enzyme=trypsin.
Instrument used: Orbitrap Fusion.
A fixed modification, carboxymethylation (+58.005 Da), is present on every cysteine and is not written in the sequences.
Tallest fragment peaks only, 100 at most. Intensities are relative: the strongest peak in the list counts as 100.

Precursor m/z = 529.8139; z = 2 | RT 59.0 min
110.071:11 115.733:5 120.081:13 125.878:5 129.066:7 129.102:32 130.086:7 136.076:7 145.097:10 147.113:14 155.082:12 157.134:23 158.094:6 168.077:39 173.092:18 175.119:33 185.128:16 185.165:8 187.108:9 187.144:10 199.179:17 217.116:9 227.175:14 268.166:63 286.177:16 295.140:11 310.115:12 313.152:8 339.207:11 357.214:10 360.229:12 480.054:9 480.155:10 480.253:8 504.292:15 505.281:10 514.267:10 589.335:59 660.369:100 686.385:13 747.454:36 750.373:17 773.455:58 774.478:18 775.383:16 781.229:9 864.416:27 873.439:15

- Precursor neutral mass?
  Evaluating 2 × (m/z − 1.00728) gives 1057.613 Da.

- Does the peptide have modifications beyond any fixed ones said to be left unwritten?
  No reportable modification.

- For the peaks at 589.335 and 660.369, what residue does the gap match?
  Taking the difference yields 71.034, in agreement with alanine (A), residue mass 71.037.

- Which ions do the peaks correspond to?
  y7 660.369 | b3-H2O 268.166 | y6 589.335 | y8 773.455 | y1-H2O 129.102 | internal-LA-CO 157.134 | b2 173.092 | internal-IL-CO 199.179 | internal-LA 185.128 | b3 286.177 | internal-IL 227.175 | y1 147.113 | b2-H2O 155.082 | y3 360.229 | a2 145.097 | internal-AG 129.066 | y1-NH3 130.086

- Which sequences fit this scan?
  ATILAGTANVK
ID confidence: 0.99

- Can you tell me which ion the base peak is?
  The annotation at m/z 660.369 is y7, which stands for the last 7 residues (AGTANVK), charge 1+.

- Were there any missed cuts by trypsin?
  Count: 0.